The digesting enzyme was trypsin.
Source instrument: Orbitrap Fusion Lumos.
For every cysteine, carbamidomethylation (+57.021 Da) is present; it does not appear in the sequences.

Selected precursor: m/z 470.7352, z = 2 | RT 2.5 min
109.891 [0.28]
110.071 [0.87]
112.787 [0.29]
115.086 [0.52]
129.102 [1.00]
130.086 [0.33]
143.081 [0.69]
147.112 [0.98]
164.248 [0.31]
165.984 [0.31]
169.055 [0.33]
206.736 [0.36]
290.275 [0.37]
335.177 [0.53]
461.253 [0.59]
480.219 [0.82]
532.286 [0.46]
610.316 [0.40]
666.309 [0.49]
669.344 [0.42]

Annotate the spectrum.
147.112 y1
461.253 y3
532.286 y4
669.344 y5
335.177 y5(2+)
143.081 b2
480.219 b5
129.102 y1-H2O
130.086 y1-NH3
115.086 a2
110.071 immonium H

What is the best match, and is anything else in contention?
AAEHAWQK
Assignment confidence: almost certain, 99%

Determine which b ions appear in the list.
b2 and b5.

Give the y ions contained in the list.
y1, y3, y4 and y5.

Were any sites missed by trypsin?
No, none.

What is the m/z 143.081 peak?
What appears at m/z 143.081 is b2, namely the first 2 residues (AA), charge 1+.